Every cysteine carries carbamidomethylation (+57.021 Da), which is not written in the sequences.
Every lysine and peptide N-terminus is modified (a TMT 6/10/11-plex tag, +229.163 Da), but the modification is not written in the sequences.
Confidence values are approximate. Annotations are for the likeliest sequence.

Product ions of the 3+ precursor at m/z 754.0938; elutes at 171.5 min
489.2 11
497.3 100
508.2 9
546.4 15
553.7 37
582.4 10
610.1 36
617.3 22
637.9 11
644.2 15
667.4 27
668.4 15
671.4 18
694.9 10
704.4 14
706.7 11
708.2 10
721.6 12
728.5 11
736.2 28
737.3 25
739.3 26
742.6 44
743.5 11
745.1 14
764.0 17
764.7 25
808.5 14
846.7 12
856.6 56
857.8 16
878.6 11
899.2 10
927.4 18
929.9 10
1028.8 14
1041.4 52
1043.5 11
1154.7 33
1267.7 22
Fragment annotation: y(4) at 489.2, b(7)²⁺ at 497.3, y(5) at 546.4, b(8)²⁺ at 553.7, b(9)²⁺ at 610.1, y(6) at 617.3, y(17)³⁺ or b(4) at 644.2, b(10)²⁺ at 667.4, b(6) at 856.6, y(8) at 927.4, y(9) at 1041.4, b(17)²⁺ at 1043.5, y(10) at 1154.7, y(11) at 1267.7
Top candidate: TLLSIVHILNYFAGNAER
Conf.: firm
Alternatives: none
Modified residues: only the fixed ones
Chemical formula: C101[13C]4H167N26[15N]O28
Monoisotopic mass: 2259.2578 Da
Precursor error: +0.8 ppm
Bonds covered: 9 of 17
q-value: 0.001
Protein's organism: Paratrimastix pyriformis
Order taken from the database: T1-V6, Y11-F12, N15-E17

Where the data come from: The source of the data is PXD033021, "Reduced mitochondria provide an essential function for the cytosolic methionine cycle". Derived from Paratrimastix pyriformis. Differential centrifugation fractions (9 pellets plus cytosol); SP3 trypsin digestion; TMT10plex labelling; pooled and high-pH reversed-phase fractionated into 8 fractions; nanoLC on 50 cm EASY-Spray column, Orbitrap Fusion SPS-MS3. Proteolysis was carried out with trypsin. Mass spectrometer Orbitrap Fusion, fragmentation CID. Expect fragment mass errors of up to 0.5 m/z.